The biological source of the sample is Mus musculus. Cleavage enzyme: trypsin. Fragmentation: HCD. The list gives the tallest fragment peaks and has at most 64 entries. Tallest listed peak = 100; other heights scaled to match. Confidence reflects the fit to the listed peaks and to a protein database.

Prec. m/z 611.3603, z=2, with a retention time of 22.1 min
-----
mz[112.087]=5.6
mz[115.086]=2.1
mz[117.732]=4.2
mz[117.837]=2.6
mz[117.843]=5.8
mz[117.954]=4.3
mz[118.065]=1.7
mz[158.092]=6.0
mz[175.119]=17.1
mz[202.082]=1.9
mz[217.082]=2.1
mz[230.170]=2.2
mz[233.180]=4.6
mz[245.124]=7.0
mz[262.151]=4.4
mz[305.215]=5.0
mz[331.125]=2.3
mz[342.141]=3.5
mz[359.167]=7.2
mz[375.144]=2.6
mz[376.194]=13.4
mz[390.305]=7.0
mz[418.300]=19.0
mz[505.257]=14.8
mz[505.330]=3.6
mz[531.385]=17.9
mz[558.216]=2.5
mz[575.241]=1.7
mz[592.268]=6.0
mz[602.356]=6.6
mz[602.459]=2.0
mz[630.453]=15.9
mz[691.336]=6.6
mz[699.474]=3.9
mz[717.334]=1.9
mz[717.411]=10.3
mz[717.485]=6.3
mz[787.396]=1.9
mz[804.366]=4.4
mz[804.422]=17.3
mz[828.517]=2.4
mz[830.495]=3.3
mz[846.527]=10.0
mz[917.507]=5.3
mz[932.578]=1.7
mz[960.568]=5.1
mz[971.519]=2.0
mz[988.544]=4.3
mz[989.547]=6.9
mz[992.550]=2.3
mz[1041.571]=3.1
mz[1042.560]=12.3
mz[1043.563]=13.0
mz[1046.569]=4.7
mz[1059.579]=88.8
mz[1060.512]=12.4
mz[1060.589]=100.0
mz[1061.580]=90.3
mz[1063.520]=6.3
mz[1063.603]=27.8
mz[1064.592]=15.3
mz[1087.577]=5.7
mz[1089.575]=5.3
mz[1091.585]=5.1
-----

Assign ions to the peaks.
175.119 y1; 262.151 y2; 376.194 y3; 592.268 y5; 691.336 y6; 804.422 y7; 418.300 b1; 531.385 b2; 630.453 b3; 717.485 b4; 846.527 b5; 960.568 b6; 158.092 y1-NH3; 245.124 y2-NH3; 359.167 y3-NH3; 575.241 y5-NH3; 787.396 y7-NH3; 699.474 b4-H2O; 828.517 b5-H2O; 390.305 a1; 602.459 a3; 932.578 a6; 602.356 parent-H2O 2+; 331.125 internal SEN; 112.087 immonium R-NH3; 305.215 whole tag

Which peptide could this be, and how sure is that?
- (+304.21)-LLVSENSR - very high